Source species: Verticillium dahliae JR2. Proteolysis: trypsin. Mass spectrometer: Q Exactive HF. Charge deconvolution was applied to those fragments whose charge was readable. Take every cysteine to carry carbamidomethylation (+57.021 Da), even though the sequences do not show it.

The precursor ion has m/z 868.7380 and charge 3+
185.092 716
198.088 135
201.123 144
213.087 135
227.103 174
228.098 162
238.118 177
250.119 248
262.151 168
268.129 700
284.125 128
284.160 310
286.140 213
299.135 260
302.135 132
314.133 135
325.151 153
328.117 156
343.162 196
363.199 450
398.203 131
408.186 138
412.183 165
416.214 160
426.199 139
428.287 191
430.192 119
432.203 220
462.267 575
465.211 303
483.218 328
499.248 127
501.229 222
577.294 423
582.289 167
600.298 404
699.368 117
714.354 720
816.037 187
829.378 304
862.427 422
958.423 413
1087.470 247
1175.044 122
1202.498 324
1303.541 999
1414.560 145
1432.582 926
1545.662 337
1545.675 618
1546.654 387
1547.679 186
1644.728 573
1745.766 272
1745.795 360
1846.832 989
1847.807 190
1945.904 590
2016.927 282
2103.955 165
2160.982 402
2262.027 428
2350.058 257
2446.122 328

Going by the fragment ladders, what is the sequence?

With m/z 868.7380 and charge 3+, the precursor has a neutral mass of 2603.192 Da.

Here is the y series, read from the C-terminus and starting from water plus a proton (19.018):
y2 262.151: +243.133 = a gap that could be D + K, or R + S
y3 363.199: +101.048 = T
y4 462.267: +99.068 = V
y5 577.294: +115.027 = D
y6 714.354: +137.060 = H
y7 829.378: +115.024 = D
y8 958.423: +129.045 = E
y9 1087.470: +129.047 = E
y10 1202.498: +115.028 = D
y11 1303.541: +101.043 = T
y12 1432.582: +129.041 = E
y13 1545.662: +113.080 = L/I
y14 1644.728: +99.066 = V
y15 1745.795: +101.067 = T
y16 1846.832: +101.037 = T
y17 1945.904: +99.072 = V
y18 2016.927: +71.023 = A
y19 2103.955: +87.028 = S
y20 2160.982: +57.027 = G
y21 2262.027: +101.045 = T
y23 2446.122: +184.095 = a gap that could be P + S
Going from the last y ion to the whole peptide (MH+): 158.08 = a gap that could be A + S, or G + T

With a proton (1.007) as the starting point, the b ladder from the N-terminus reads:
b? 343.162: +342.155 = a gap, left open
b? 501.229: +158.067 = a gap that could be A + S, or G + T

That gives (158.08 Da)(184.095 Da)TGSAVTTVLETDEEDHDVT(243.133 Da); these steps do not settle the rest. Mass does not tell L from I, so L stands for either.

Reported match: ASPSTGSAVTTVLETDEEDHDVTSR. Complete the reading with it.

The gap of 158.08 is AS, calculated 158.069.
The gap of 184.095 is PS, calculated 184.085.
The gap of 243.133 is SR, calculated 243.133.
The whole peptide comes to 2603.183 Da, against 2603.192 measured.

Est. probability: 99%
Fragment annotation:
* 1303.54 = y11
* 1846.83 = y16
* 1432.58 = y12
* 714.35 = y6
* 185.09 = internal SP
* 268.13 = internal PST-H2O
* 1945.90 = y17
* 462.27 = y4
* 1644.73 = y14
* 363.20 = y3
* 2262.03 = y21
* 577.29 = y5
* 958.42 = y8
* 2160.98 = y20
* 1546.65 = y13 iso1
* 1745.80 = y15
* 1545.66 = y13
* 483.22 = b6-H2O
* 2446.12 = y23
* 1202.50 = y10
* 829.38 = y7
* 2016.93 = y18
* 1087.47 = y9
* 501.23 = b6
* 286.14 = internal PST
* 343.16 = b4
* 238.12 = b3-H2O
* 262.15 = y2
* 2103.96 = y19
* 325.15 = b4-H2O
* 1414.56 = y12-H2O
* 201.12 = internal VT
* 426.20 = b5-H2O
* 1175.04 = y22^2
* 430.19 = internal PSTGS